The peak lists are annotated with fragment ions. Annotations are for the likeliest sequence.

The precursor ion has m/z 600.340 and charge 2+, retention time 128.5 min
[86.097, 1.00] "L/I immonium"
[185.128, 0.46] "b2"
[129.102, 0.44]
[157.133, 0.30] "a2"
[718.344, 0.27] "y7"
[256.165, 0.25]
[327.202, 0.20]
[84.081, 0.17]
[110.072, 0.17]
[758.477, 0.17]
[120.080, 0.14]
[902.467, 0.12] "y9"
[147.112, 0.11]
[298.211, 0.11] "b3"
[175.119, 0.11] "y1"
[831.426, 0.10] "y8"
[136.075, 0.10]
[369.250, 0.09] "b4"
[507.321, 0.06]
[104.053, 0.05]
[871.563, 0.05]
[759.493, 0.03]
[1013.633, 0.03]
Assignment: ALIALGVNTGDR
Match confidence: 90%
PTMs: none; Chemical formula: C51H90N16O17; Monoisotopic mass: 1198.6670 Da; Explained intensity: 57%; Cleavages seen: 5 of 11; Order taken from the database: A1-L2, G6-D11

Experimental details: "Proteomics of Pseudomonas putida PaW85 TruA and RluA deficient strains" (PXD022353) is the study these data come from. Source species: Pseudomonas putida KT2440. The sample: strain: PaW85 (KT2440 isogenic); material: whole cells; genotype: wild type; medium: M9 glucose + casamino acids; time: mid-log phase. Proteins were subjected to digestion with trypsin. What were the spectra measured on? LTQ Orbitrap XL.